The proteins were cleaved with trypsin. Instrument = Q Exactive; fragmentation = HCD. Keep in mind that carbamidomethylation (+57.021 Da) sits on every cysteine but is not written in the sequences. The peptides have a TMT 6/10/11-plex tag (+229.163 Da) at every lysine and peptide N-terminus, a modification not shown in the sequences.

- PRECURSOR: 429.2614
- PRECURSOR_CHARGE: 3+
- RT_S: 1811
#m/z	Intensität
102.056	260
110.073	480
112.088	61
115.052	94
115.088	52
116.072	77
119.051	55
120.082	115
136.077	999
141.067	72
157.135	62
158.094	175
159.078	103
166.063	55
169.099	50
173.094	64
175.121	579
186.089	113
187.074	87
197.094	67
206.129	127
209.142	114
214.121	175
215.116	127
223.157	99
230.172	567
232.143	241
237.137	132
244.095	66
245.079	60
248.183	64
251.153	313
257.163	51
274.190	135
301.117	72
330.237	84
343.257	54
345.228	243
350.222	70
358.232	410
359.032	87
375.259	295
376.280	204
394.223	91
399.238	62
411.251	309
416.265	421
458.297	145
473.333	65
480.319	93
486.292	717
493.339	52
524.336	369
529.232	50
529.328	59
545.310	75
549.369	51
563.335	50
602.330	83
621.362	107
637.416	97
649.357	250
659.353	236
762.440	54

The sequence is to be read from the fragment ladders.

Precursor neutral mass is 1284.762 Da (m/z 429.2614, charge state 3+).

The y series goes from the C-terminus, and its starting value is water plus a proton (19.018):
y1 175.121: +156.103 = R
y2 274.190: +99.069 = V
y3 411.251: +137.061 = H
y4 524.336: +113.085 = L/I
y5 637.416: +113.080 = L/I
Delta mass, final y ion to intact peptide (MH+): 648.35 = a gap that this step does not resolve

b ions read from the N-terminal end; the starting point is a proton (1.007):
b1 358.232: +357.225 = Q with the terminal +229.16
b2 486.292: +128.060 = Q
b3 649.357: +163.065 = Y
b4 762.440: +113.083 = L/I

The peptide QQYILHVR is the match, with a theoretical mass of 1284.751 Da. These steps cannot tell L from I.

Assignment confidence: confident
Assigned peaks:
  110.073 imm(H)
  112.088 imm(R-NH3)
  136.077 imm(Y)
  158.094 y1-NH3
  175.121 y1
  206.129 y3^2
  209.142 int(HV-CO)
  223.157 int(LH-CO)
  230.172 intact tag
  237.137 int(HV)
  251.153 int(LH)
  257.163 y2-NH3
  274.190 y2
  330.237 a1
  350.222 int(LHV)
  358.232 b1
  394.223 y3-NH3
  411.251 y3
  458.297 a2
  486.292 b2
  524.336 y4
  621.362 a3
  637.416 y5
  649.357 b3
  762.440 b4